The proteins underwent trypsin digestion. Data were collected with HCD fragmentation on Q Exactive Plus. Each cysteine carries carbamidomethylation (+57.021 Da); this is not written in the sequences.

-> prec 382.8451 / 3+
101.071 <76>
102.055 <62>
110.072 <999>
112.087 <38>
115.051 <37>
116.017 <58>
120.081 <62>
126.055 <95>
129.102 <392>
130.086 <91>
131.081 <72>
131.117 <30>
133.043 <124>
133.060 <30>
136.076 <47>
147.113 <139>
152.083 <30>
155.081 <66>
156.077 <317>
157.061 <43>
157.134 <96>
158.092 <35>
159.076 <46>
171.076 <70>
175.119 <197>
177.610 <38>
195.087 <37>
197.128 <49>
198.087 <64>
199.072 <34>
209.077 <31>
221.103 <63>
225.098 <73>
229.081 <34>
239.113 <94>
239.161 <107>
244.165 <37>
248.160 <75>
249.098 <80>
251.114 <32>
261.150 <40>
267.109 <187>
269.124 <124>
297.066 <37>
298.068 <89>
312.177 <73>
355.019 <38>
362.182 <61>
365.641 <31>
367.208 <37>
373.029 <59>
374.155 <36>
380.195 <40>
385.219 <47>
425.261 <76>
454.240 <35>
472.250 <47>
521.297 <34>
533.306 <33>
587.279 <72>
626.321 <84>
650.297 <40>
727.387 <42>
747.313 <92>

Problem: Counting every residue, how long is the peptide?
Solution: It has 10 residues.

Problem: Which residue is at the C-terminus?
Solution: Lysine, written K.

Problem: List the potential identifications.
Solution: QSALCDSHTK (prob. 99%)

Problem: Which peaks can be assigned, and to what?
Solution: 110.07 -> Imm-H, 129.10 -> y1-H2O, 147.11 -> y1, 269.12 -> b3-H2O, 133.04 -> Imm-C(cam), 747.31 -> y6, 130.09 -> y1-NH3, 101.07 -> a1, 248.16 -> y2, 587.28 -> y5, 198.09 -> b2-H2O, 385.22 -> y3, 472.25 -> y4, 367.21 -> y3-H2O, 374.16 -> y6(2+), 454.24 -> y4-H2O, 199.07 -> b2-NH3, 365.64 -> y6-NH3(2+)

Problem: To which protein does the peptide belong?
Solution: Serine/threonine protein phosphatase 2A 55 kDa regulatory subunit B beta isoform (PP2AB2, Q39247), residues 303 to 312; number of other genes with the same peptide: 2.

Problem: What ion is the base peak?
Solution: Peak at m/z 110.072, assigned Imm-H: the immonium ion of histidine.